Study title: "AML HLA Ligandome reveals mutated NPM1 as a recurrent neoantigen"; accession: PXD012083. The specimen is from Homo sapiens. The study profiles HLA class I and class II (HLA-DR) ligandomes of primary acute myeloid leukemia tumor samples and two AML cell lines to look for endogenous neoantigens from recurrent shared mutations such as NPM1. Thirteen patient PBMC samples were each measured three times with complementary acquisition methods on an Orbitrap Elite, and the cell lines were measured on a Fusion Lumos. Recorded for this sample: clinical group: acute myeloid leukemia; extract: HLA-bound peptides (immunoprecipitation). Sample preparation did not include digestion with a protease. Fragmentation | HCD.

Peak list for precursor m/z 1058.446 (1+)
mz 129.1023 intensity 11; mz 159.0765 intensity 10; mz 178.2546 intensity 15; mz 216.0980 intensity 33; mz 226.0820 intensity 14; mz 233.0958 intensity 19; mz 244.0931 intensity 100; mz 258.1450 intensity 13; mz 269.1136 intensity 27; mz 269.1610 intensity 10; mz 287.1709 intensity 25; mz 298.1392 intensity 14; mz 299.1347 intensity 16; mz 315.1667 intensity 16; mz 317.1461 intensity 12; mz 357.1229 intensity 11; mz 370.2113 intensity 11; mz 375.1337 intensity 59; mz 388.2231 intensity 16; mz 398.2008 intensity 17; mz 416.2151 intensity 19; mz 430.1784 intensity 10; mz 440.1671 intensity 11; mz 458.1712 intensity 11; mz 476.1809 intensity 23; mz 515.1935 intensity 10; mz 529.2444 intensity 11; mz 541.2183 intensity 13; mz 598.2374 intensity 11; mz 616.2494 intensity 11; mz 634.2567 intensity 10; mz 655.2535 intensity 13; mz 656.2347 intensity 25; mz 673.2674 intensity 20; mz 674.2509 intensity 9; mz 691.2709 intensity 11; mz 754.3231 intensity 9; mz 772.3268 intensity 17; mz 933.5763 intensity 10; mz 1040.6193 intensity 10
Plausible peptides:
* NEMTGTGVSY: 99%
Modified residues: none
Calculated monoisotopic mass: 1057.4386 Da
Cleavages seen: 6 of 9
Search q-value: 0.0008
Protein match: Centrosomal protein of 162 kDa (CEP162, Q5TB80)
Location: 273-282
Protein's organism: Homo sapiens
Stretches of unproven order: N1-E2, G5-T6, S9-Y10
Fragment assignments: int TG 159.0765, a2 216.0980, int MT 233.0958, b2 244.0931, int TGV 258.1450, y2 269.1136, int GTGV 315.1667, int TGTG 317.1461, b3 375.1337, b4 476.1809, b5-H2O 515.1935, b6 634.2567, b7-H2O 673.2674, b7-NH3 674.2509, b7 691.2709, b8-H2O 772.3268